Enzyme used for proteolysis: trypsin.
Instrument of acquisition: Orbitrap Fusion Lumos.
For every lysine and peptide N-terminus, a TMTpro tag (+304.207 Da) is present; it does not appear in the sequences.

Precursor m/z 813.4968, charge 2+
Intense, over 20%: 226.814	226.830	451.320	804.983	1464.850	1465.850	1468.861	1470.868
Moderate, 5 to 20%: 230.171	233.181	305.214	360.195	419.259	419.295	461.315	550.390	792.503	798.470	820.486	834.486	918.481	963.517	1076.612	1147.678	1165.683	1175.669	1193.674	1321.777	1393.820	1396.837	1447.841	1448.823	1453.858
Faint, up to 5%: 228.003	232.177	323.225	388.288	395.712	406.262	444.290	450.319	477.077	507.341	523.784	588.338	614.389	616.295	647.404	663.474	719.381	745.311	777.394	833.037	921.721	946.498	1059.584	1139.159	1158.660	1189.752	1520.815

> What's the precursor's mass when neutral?
In daltons, 1624.979, from (m/z − 1.00728) × 2.

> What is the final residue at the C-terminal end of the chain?
Lysine, i.e. K.

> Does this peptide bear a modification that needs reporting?
No, nothing to report.

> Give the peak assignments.
451.320  y1 +K
550.390  y2 +V
663.474  y3 +L
792.503  y4 +E
1165.683  y7 +PFE
461.315  b1 +R
834.486  b4 +PFE
963.517  b5 +E
1076.612  b6 +L
1175.669  b7 +V
588.338  b7^2
1147.678  y7-18
946.498  b5-17
1059.584  b6-17
1158.660  b7-17
804.983  prec-17^2
616.295  int(PFEEL)
305.214  intact tag

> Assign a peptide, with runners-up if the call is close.
RPFEELVK (99%)